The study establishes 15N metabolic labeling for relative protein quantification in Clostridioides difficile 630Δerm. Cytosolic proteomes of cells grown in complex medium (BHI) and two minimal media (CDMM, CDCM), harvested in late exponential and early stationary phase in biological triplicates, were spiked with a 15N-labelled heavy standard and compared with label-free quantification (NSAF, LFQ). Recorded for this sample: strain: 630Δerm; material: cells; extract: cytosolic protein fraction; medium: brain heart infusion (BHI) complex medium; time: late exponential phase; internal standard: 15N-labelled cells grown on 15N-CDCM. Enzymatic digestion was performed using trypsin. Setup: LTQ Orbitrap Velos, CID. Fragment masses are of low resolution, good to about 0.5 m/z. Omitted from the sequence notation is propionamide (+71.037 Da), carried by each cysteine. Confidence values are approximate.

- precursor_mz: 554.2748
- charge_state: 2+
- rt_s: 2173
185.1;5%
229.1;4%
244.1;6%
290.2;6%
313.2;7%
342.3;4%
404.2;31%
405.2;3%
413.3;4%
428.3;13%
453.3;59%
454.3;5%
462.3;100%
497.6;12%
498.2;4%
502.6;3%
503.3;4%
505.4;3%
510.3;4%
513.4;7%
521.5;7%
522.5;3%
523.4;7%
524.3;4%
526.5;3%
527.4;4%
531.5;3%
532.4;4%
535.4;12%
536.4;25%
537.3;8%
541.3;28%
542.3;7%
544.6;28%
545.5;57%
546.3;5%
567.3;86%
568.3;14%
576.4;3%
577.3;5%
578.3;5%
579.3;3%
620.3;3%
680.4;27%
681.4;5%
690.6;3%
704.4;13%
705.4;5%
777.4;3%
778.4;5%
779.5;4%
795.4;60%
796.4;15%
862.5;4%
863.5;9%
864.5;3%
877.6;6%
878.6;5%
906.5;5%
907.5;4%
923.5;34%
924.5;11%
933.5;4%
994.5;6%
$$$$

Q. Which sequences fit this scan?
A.
  LAQDLYNDR: confident, 99%

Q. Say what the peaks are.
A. y2 = 290.2, b3 = 313.2, y3 = 404.2, y3 isotope = 405.2, b4 = 428.3, y7-H2O++ = 453.3, y7++ = 462.3, y8++ = 497.6, a5 = 513.4, b5-H2O = 523.4, b5 = 541.3, b5 isotope = 542.3, precursor-H2O++ = 545.5, y4 = 567.3, y4 isotope = 568.3, y5 = 680.4, y5 isotope = 681.4, b6 = 704.4, b6 isotope = 705.4, y6-H2O = 777.4, y6-NH3 = 778.4, y6 = 795.4, y6 isotope = 796.4, y7-NH3 = 906.5, y7 = 923.5, y7 isotope = 924.5, b8 = 933.5, y8 = 994.5

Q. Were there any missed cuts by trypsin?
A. It has none.

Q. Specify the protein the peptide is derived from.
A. Calcium-binding adhesion protein (CD630_27970, Q183N3), residues 953 to 961.

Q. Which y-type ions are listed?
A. y2, y3, y4, y5, y6, y7 and y8.

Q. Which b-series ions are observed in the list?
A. b3, b4, b5, b6 and b8.